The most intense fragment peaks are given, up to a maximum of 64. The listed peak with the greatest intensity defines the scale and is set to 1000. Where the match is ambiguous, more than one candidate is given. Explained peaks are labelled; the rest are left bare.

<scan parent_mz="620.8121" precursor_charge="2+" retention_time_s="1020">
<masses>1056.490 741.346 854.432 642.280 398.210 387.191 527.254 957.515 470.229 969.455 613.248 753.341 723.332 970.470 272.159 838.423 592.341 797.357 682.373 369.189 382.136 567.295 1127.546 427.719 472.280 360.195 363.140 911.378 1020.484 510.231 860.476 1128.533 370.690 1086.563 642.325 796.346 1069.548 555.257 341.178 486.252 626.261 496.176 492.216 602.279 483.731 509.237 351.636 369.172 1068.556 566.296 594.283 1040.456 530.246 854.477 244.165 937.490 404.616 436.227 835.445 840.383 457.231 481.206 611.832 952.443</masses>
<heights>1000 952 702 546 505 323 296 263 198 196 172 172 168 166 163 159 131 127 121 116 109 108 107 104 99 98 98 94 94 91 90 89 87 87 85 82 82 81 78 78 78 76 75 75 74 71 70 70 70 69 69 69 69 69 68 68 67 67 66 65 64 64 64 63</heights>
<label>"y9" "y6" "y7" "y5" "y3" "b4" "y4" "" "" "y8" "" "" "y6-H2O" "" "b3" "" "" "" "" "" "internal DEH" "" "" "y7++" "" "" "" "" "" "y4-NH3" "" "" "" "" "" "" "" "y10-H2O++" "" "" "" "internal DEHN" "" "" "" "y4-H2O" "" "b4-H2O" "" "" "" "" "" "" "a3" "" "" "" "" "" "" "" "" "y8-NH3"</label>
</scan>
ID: LASDIVDEHNK (prob. 99%)
Modified residues: none | Theoretical neutral mass: 1239.6095 Da | Bonds covered: 7 of 10 | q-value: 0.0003 | Source protein: Ribosyldihydronicotinamide dehydrogenase [quinone] (LOC122146119, A0A9Q9YG40) | Residues: 84-94 | Measured neutral mass: 1239.610 Da | Residues whose order the peaks leave open: L1-A2, H9-K11

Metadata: Digestion: trypsin. The mass spectrometer was timsTOF Pro.